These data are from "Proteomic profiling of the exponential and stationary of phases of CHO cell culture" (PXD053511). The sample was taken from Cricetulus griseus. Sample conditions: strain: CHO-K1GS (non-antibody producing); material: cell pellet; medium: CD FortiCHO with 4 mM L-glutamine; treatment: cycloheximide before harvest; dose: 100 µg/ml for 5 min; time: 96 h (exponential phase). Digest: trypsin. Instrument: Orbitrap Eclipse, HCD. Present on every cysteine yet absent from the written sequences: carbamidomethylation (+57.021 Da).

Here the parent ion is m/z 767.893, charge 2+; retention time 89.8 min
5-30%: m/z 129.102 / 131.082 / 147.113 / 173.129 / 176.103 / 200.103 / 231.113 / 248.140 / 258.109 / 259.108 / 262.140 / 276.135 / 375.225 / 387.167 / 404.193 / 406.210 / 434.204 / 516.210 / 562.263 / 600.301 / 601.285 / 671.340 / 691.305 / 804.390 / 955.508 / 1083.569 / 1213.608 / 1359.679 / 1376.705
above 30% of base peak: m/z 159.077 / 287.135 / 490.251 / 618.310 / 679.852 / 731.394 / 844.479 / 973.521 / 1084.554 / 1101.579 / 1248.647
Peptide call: SAQFQELLQDLDK
Reliability: 99%
Modifications: none | Elemental formula: C67H107N17O24 | Share of listed intensity explained: 92% | Neutral mass: 1533.771 Da | Order taken from the database: S1-A2
Annotated peaks:
129.10,y1-H2O
131.08,a2
147.11,y1
159.08,b2
200.10,int(AQ)
248.14,int(QF-CO)
258.11,int(QE)
262.14,y2
276.14,int(QF)
287.14,b3
375.23,y3
404.19,int(QFQ)
406.21,a4
434.20,b4
490.25,y4
562.26,b5
600.30,y5-H2O
601.29,y5-NH3
618.31,y5
679.85,y11-H2O++
691.31,b6
731.39,y6
804.39,b7
844.48,y7
955.51,y8-H2O
973.52,y8
1083.57,y9-H2O
1084.55,y9-NH3
1101.58,y9
1248.65,y10
1359.68,y11-NH3
1376.71,y11